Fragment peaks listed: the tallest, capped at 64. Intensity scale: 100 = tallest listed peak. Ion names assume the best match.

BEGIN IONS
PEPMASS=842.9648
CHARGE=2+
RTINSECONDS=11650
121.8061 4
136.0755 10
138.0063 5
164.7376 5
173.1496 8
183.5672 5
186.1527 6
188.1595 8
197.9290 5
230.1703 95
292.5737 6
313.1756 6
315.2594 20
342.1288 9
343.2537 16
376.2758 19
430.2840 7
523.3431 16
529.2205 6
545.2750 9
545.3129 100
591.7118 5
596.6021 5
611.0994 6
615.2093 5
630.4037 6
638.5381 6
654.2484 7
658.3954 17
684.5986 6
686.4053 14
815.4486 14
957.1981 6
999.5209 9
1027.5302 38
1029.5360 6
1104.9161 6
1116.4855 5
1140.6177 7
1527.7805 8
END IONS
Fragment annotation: 376.2758: y_1+ +K[+229.1629], 523.3431: y_2+ +F, 686.4053: y_3+ +Y, 815.4486: y_4+ +E, 1027.5302: y_6+ +PD, 1140.6177: y_7+ +I, 343.2537: b_1+ +[+229.1629]-I, 430.2840: b_2+ +S, 545.3129: b_3+ +D, 658.3954: b_4+ +I, 999.5209: b_7+ +PDE, 315.2594: a_1+, 630.4037: a_4+, 342.1288: int. PDE, 136.0755: Y immonium, 230.1703: intact tag
Best hit: [+229.1629]-ISDIPDEYFK[+229.1629]
Match confidence: firm, 99%
Elemental formula: C73[13C]8H123N13[15N]2O23
Monoisotopic mass: 1683.9125 Da
Error: +1.5 ppm
Explained intensity: 73%
Bonds covered: 8 of 9
Observed mass: 1683.915 Da

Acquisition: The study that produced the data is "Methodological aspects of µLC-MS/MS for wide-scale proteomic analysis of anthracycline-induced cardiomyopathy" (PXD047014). This one is from Oryctolagus cuniculus. Conditions of this sample: strain: New Zealand White; material: left ventricular myocardium; tmt channels: daunorubicin-treated and saline control, 3 animals each. Digestion protease: trypsin. Mass spectrometer Q Exactive, fragmentation HCD.